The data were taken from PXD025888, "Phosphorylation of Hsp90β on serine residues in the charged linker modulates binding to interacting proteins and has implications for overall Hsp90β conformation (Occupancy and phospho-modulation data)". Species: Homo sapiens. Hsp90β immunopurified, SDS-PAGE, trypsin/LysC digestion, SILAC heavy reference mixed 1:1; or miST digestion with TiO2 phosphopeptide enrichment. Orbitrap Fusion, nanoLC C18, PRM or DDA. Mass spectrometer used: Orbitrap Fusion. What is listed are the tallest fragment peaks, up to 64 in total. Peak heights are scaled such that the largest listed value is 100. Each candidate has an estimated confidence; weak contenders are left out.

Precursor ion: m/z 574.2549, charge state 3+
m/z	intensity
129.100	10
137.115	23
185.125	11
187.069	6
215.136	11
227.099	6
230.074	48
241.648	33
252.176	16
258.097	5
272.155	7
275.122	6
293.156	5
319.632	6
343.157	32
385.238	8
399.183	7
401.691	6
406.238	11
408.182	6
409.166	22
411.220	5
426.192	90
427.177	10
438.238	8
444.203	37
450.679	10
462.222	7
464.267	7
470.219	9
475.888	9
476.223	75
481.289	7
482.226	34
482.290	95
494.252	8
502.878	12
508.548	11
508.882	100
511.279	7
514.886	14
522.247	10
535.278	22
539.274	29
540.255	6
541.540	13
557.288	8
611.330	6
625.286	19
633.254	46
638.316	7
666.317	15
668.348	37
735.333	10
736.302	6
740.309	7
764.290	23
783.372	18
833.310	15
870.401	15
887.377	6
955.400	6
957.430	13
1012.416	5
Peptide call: R(+10.01)GS(+79.97)LEMSSDGEPLSR(+10.01)
Match confidence: 0.99
Modifications: a heavy SILAC label on R1, phosphorylation on S3 and a heavy SILAC label on R15 | Elemental formula: C52[13C]12H110N13[15N]8O29PS | Error: +1.5 ppm | Explained intensity: 37% | Cleavages seen: 11 of 14 | Precursor neutral mass: 1719.743 Da | Order not shown by the fragments: R1-S3, L4-E5
Interpreted peaks:
| m/z | ion |
|---|---|
| 185.125 | y1 |
| 272.155 | y2 |
| 385.238 | y3 |
| 482.290 | y4 |
| 241.648 | y4++ |
| 611.330 | y5 |
| 668.348 | y6 |
| 783.372 | y7 |
| 870.401 | y8 |
| 957.430 | y9 |
| 444.203 | y12+++ |
| 633.254 | b5 |
| 764.290 | b6 |
| 470.219 | y9-H2O++ |
| 293.156 | b3-H3PO4 |
| 406.238 | b4-H3PO4 |
| 535.278 | b5-H3PO4 |
| 666.317 | b6-H3PO4 |
| 833.310 | b7-H2O |
| 955.400 | b9-H3PO4 |
| 1012.416 | b10-H3PO4 |
| 736.302 | a6 |